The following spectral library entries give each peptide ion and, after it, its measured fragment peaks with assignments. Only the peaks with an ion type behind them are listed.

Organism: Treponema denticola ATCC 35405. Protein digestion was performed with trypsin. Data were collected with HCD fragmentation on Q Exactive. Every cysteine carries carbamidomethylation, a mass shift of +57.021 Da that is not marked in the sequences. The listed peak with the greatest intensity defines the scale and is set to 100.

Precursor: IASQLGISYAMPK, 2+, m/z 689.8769
129.10 43 y_1-H2O
130.09 11 y_1-NH3
136.08 21 imm Y
147.11 25 y_1
157.13 40 a_2
159.08 6 int. AS
185.13 53 b_2
198.09 7 int. SQ-H2O
201.12 6 int. IS
216.10 47 int. SQ
226.16 19 y_2-H2O
242.15 7 int. QL
244.17 100 y_2
251.10 10 int. SY
254.15 6 b_3-H2O
258.14 6 int. GIS
269.12 11 int. ASQ-H2O
287.14 12 int. ASQ
322.14 22 int. SYA
329.18 10 int. SQL
375.21 25 y_3
382.21 8 b_4-H2O
400.22 10 b_4
446.24 12 y_4
609.31 6 y_5
696.34 21 y_6
866.45 29 y_8
979.53 16 y_9
Certainty: confident, 99%